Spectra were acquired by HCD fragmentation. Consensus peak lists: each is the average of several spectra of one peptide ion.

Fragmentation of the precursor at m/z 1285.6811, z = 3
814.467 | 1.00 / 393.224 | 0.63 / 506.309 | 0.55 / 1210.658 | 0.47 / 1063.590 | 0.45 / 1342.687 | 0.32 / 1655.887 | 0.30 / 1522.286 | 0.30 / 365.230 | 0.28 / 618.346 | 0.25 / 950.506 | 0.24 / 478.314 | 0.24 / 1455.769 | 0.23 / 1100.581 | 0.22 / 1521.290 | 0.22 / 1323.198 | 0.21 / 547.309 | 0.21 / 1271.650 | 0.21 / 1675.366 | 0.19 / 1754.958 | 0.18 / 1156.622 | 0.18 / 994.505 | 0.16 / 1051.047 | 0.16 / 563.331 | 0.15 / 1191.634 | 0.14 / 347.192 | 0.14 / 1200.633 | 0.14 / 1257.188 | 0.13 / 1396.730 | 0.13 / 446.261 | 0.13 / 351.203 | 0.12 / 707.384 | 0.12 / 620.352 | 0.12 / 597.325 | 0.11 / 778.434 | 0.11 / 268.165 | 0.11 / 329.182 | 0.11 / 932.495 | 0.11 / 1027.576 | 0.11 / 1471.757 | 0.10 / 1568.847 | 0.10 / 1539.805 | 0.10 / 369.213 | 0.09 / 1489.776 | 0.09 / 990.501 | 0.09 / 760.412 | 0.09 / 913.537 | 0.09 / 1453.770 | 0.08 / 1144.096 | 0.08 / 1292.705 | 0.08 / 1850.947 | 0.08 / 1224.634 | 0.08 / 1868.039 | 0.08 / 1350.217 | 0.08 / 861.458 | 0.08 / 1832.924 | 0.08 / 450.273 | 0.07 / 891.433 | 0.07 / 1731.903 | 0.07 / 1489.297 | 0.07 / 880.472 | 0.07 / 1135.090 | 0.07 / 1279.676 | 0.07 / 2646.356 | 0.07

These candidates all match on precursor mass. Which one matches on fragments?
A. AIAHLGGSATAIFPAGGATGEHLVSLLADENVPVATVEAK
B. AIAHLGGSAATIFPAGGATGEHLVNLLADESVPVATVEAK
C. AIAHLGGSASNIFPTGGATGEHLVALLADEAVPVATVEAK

The answer is A. Matches (b and y ions) = 39 for A, 29 for B and 17 for C.

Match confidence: 99%
What each peak is:
y_3: 347.192
y_4: 446.261
y_5: 547.309
y_6: 618.346
y_8: 814.467
y_9: 913.537
y_10: 1027.576
y_11: 1156.622
y_12: 1271.650
y_13: 1342.687
y_14: 1455.769
y_15: 1568.847
y_16: 1655.887
y_17: 1754.958
y_18: 1868.039
y_27++: 1323.198
y_28++: 1396.730
y_35++: 1675.366
y_36++: 1731.903
b_4: 393.224
b_5: 506.309
b_6: 563.331
b_7: 620.352
b_8: 707.384
b_11: 950.506
b_12: 1063.590
b_13: 1210.658
b_20++: 861.458
b_21: 1850.947
b_22++: 994.505
b_23++: 1051.047
b_24++: 1100.581
b_25++: 1144.096
b_26++: 1200.633
b_27++: 1257.188
b_28++: 1292.705
b_29++: 1350.217
b_31++: 1471.757
b_32++: 1521.290
y_3-H2O: 329.182
b_9-H2O: 760.412
b_11-H2O: 932.495
b_21-H2O: 1832.924
b_25-H2O++: 1135.090
b_26-H2O++: 1191.634
a_4: 365.230
a_5: 478.314
prec-H2O+++: 1279.676
internal-PVA: 268.165
internal-PVAT: 369.213
internal-PVATVE: 597.325